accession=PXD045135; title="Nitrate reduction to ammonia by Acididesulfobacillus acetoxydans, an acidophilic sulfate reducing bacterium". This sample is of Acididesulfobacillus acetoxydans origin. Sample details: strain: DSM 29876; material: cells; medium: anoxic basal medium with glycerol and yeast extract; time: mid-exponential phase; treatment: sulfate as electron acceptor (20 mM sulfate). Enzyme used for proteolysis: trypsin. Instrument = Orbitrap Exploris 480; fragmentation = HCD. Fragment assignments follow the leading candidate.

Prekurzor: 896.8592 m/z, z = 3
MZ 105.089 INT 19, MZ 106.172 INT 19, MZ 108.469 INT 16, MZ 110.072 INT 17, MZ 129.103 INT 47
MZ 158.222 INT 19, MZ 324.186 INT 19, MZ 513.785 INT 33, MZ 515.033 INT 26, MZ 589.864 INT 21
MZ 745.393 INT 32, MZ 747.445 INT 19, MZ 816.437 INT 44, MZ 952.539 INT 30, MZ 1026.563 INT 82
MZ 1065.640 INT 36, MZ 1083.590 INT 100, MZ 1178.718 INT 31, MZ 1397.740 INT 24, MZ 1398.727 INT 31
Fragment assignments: {"y9++": 513.785, "b11++": 589.864, "y6": 745.393, "y7": 816.437, "b9": 952.539, "y9": 1026.563, "b10": 1065.640, "y10": 1083.590, "b11": 1178.718, "y14": 1397.740}
Ranking:
* KISQVPELGIILGSGLGPLAEVVENR - probable, 90%
Mods: none
Molecular formula: C120H206N32O37
Calculated mass: 2687.5222 Da
Precursor mass error: +12.5 ppm
Explained intensity: 65%
Measured neutral mass: 2687.556 Da
Stretches of unproven order: K1-G9, G13-L16, P18-L19, E21-R26